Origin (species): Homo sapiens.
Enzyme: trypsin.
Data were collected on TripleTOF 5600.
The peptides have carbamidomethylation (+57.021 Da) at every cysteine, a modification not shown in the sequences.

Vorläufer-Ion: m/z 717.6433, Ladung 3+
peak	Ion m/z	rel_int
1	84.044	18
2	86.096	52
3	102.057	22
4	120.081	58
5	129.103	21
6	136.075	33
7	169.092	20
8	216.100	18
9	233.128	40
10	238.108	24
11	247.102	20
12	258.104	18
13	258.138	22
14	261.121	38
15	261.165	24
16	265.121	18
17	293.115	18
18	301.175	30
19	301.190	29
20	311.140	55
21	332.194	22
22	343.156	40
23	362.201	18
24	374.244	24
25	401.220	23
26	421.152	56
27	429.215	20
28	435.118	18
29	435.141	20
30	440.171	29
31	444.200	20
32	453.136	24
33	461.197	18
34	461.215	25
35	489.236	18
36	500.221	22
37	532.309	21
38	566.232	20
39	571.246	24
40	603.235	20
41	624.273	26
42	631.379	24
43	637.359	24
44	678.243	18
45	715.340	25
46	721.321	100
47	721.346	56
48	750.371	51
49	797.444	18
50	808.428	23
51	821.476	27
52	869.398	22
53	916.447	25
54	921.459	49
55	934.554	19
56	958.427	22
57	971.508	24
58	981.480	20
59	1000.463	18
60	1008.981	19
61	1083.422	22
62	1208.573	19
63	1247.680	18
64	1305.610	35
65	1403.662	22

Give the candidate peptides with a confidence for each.
* EYCISSDDLFSLPYCPGK	0.99

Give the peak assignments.
y3 301.190 | y4 461.215 | y5 624.273 | y6 721.346 | y8 921.459 | b2 293.115 | b3 453.136 | b4 566.232 | b9 1083.422 | y1-H2O 129.103 | y4-NH3 444.200 | b3-H2O 435.141 | a1 102.057 | a2 265.121 | imm. E-H2O 84.044 | imm. L/I 86.096 | imm. F 120.081 | imm. Y 136.075

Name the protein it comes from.
Thioredoxin reductase 1, cytoplasmic (TXNRD1, Q16881), residues 325 to 342.

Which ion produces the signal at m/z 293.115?
m/z 293.115 corresponds to b2, i.e. the first 2 residues (EY), charge 1+.